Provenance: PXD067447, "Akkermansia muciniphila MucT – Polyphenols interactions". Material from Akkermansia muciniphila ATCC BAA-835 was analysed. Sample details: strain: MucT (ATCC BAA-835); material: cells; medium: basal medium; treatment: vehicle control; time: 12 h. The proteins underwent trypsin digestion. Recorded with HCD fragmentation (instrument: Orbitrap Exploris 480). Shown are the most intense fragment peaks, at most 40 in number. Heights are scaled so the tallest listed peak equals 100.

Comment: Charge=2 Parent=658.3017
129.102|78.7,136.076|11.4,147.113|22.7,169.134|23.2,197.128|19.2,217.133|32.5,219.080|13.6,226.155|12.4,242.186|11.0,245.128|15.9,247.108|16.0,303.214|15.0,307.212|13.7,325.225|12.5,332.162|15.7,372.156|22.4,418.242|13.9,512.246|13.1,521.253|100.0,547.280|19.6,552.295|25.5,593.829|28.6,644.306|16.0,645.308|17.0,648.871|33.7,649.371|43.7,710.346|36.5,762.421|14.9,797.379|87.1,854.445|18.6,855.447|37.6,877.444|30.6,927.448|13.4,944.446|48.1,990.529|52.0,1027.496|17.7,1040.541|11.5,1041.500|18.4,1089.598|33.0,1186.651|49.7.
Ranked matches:
#1 (-17.03)-QYPFSYEDRK | 99%
Modified residues: cyclisation to pyroglutamate on the N-terminus; Molecular formula: C61H82N14O19; Share of listed intensity explained: 46%; Backbone bonds with an ion: 8 of 9; Species: Akkermansia muciniphila; Order not shown by the fragments: Q1-Y2
Annotation: y8(2+) = 521.25, y6 = 797.38, y1-H2O = 129.10, y7 = 944.45, y5 = 710.35, y1 = 147.11, b3 = 372.16, y4 = 547.28, y8 = 1041.50, a2 = 247.11, internal-PFS = 332.16, y2 = 303.21, y3 = 418.24, y8-H2O(2+) = 512.25, imm. Y = 136.08
Probable co-eluting peptide: KPVLDCIAASGLK (2+), giving b2 = 226.16, b3 = 325.23, y8 = 762.42, y9 = 877.44, y10 = 990.53, y11 = 1089.60, y12 = 1186.65